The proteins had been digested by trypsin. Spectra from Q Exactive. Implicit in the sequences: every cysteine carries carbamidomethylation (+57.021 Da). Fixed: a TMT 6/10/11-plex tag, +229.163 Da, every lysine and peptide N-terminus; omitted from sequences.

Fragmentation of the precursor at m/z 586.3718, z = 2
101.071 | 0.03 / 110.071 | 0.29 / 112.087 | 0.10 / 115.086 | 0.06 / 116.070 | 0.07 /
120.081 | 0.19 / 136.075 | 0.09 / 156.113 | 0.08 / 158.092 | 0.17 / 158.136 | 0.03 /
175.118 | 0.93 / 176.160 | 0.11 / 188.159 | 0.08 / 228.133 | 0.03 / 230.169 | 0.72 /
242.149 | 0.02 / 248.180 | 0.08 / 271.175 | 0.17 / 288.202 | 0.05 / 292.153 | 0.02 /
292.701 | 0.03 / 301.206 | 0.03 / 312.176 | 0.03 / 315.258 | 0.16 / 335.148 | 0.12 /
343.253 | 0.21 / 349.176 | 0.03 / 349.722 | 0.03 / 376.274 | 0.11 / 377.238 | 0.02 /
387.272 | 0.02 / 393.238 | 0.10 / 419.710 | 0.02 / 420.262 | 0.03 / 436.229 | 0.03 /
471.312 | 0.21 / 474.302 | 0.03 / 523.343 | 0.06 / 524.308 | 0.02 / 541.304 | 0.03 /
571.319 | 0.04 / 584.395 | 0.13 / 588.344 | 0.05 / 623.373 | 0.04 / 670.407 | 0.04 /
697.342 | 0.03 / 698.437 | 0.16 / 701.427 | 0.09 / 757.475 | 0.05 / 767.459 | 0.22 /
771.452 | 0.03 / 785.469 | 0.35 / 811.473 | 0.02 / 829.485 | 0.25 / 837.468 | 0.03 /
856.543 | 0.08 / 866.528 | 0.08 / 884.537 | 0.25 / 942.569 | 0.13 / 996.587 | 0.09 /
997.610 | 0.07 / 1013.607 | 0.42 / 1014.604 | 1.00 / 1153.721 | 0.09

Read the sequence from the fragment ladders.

Precursor neutral mass is 1170.729 Da (m/z 586.3718, charge state 2+).

Series: y; read from: C-terminus; start: water plus a proton (19.018):
y1 175.118: +156.100 = R
y2 288.202: +113.084 = L/I
y3 387.272: +99.070 = V
y4 474.302: +87.030 = S
y5 588.344: +114.042 = N
y6 701.427: +113.083 = L/I
y7 829.485: +128.058 = Q
Last y ion to whole peptide (MH+): 342.25 = L/I with the terminal +229.16

For the b series, read from the N-terminus and start from a proton (1.007):
b1 343.253: +342.246 = L/I with the terminal +229.16
b2 471.312: +128.059 = Q
b3 584.395: +113.083 = L/I
b4 698.437: +114.042 = N
b5 785.469: +87.032 = S
b6 884.537: +99.068 = V
End of the b ladder to MH+ - H2O: 269.19 = a gap (could be L/I + R, in either order)

The match is LQLNSVLR (calculated mass 1170.729 Da). These steps cannot tell L from I.

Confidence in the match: 0.99
Labelled peaks: 175.118 y1 | 230.169 tag ion | 785.469 b5 | 829.485 y7 | 884.537 b6 | 767.459 b5-H2O | 343.253 b1 | 471.312 b2 | 271.175 y2-NH3 | 158.092 y1-NH3 | 698.437 b4 | 315.258 a1 | 584.395 b3 | 112.087 R-NH3 immonium | 701.427 y6 | 856.543 a6 | 866.528 b6-H2O | 288.202 y2 | 588.344 y5 | 757.475 a5 | 571.319 y5-NH3 | 474.302 y4 | 101.071 Q immonium | 228.133 int(LN) | 811.473 y7-H2O | 387.272 y3 | 242.149 int(QL)